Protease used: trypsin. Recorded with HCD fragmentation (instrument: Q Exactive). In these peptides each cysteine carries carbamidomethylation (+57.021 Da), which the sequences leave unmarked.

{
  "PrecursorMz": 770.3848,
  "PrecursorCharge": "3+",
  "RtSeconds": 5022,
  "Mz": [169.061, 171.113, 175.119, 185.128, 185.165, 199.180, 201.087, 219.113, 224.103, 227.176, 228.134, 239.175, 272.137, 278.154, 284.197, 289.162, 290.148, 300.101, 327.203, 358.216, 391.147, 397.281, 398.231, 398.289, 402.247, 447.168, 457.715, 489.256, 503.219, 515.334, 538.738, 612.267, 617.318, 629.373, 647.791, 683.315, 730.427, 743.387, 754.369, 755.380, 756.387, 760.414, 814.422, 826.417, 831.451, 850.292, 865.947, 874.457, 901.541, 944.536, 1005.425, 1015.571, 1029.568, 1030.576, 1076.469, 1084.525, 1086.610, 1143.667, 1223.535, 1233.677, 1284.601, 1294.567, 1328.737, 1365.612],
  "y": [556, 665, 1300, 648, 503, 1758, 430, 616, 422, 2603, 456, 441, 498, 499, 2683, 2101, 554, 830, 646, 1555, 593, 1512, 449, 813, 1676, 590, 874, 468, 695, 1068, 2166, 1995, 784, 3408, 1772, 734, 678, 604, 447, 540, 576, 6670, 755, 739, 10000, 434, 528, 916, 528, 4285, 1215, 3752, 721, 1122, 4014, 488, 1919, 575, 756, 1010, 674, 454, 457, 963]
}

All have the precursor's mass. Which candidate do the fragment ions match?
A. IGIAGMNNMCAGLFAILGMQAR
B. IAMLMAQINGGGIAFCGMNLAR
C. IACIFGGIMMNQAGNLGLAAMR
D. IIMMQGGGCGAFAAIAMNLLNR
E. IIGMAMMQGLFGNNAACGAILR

Answer: D, IIMMQGGGCGAFAAIAMNLLNR. The matched b and y ions number 3 for A, 2 for B, 2 for C, 20 for D and 6 for E.

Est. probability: 99%
Annotated peaks: y1 175.119; int AI 185.128; a2 199.180; int AF 219.113; b2 227.176; int NL 228.134; y2-NH3 272.137; y2 289.162; int AFA 290.148; int AAIA 327.203; b3 358.216; int MMQ 391.147; y3 402.247; b4 489.256; y4 515.334; b5 617.318; y5 629.373; y6-NH3 743.387; y6 760.414; y7-NH3 814.422; y7 831.451; y8 944.536; b10 1005.425; y9 1015.571; b11 1076.469; y10 1086.610; b12 1223.535; y11 1233.677; b13 1294.567; b14 1365.612